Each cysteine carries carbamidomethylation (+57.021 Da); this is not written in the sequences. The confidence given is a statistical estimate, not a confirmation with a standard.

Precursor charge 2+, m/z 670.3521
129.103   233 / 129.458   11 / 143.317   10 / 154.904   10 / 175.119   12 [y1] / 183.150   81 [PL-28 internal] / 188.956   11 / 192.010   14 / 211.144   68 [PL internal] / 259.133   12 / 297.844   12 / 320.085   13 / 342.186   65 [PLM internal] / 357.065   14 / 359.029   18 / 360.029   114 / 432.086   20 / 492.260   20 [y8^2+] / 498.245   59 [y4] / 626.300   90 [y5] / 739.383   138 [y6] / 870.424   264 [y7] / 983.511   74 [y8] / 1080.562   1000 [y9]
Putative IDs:
  MKPLMLQGHER | 99%
Modifications: none; Calculated mass: 1338.6900 Da; Neutral mass: 1338.690 Da; Residues the ladder does not order: M1-K2, G8-E10

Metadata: The study covers Spodoptera frugiperda and Trichoplusia ni. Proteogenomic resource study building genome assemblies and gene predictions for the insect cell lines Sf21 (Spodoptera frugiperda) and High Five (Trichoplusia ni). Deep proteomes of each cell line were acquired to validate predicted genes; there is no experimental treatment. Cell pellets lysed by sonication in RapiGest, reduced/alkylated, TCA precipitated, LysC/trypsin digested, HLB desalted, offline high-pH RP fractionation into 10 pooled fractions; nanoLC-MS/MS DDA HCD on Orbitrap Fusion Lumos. Conditions of this sample: strain: High Five; material: cells; extract: tryptic peptides, high pH reversed-phase prefractionated; method: MaxQuant Andromeda peak list, HCD FTMS. Proteolysis was carried out with trypsin. Fragment peaks have been charge-reduced to 1+ wherever their charge could be determined.